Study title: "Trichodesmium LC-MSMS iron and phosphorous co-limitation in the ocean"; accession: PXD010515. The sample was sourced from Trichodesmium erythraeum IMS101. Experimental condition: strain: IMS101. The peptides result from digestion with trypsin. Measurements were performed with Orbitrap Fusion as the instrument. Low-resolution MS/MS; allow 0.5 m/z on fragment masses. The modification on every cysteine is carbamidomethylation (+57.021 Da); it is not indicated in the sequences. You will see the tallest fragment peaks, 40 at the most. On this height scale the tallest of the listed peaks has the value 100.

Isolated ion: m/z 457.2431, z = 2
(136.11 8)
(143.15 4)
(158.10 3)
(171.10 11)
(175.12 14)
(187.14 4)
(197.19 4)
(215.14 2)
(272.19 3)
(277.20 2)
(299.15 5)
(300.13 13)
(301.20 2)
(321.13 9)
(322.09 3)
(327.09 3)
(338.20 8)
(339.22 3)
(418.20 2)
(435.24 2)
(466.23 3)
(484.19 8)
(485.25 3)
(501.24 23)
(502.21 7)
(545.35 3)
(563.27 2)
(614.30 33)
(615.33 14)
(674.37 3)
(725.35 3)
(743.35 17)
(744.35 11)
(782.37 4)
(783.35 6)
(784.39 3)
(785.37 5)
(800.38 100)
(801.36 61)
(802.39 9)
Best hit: IGEIYYR (99%)
Chemical formula: C43H64N10O12 | Mass error: +1.2 ppm | Share of listed intensity explained: 84% | Protein match: Glycosyl transferase, family 2 (Tery_2707, Q111C8) | Species: Trichodesmium erythraeum
What each peak is: 136.11 (Imm-Y) | 143.15 (a2) | 158.10 (y1-NH3) | 171.10 (b2) | 175.12 (y1) | 272.19 (a3) | 300.13 (b3) | 321.13 (y2-NH3) | 338.20 (y2) | 484.19 (y3-NH3) | 485.25 (y3-NH3 13C) | 501.24 (y3) | 502.21 (y3 13C) | 614.30 (y4) | 615.33 (y4 13C) | 725.35 (y5-H2O) | 743.35 (y5) | 782.37 (y6-H2O) | 783.35 (y6-NH3) | 784.39 (y6-NH3 13C) | 800.38 (y6) | 801.36 (y6 13C)